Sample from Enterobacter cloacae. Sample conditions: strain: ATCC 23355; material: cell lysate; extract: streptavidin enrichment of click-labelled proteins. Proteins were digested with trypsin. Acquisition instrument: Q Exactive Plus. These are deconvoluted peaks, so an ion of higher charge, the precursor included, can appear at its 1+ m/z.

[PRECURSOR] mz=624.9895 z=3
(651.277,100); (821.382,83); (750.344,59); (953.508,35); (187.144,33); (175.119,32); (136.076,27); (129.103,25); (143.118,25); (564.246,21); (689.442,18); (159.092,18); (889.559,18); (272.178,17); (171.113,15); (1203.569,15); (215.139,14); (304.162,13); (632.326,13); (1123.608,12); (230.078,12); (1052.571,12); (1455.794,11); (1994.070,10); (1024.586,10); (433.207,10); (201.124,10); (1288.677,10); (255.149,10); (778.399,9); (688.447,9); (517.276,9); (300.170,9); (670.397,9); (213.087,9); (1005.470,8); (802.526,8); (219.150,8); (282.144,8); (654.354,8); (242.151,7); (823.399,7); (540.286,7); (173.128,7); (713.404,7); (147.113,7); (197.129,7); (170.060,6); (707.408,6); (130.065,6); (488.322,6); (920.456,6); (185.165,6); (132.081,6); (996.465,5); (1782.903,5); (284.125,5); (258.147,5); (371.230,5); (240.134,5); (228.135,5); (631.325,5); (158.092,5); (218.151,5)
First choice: WLEKLPDAVAVSMEER
Chance of being right: 99%
Mods: none; Error: +0.8 ppm; Observed mass: 1871.947 Da; Stretches of unproven order: W1-L2, E3-L5, P6-A8
Fragment assignments: 143.118 [internal AV-CO], 158.092 [y1-NH3], 159.092 [imm(W)], 171.113 [internal AV], 175.119 [y1], 213.087 [internal PD], 240.134 [internal EK-H2O], 242.151 [internal AVA], 258.147 [internal EK], 272.178 [a2], 284.125 [internal PDA], 300.170 [b2], 304.162 [y2], 371.230 [internal LEK], 433.207 [y3], 540.286 [b4-NH3], 564.246 [y4], 651.277 [y5], 670.397 [b5], 750.344 [y6], 778.399 [y14-H2O++], 821.382 [y7], 920.456 [y8], 953.508 [b8], 1024.586 [a9], 1052.571 [b9], 1123.608 [b10], 1203.569 [y11]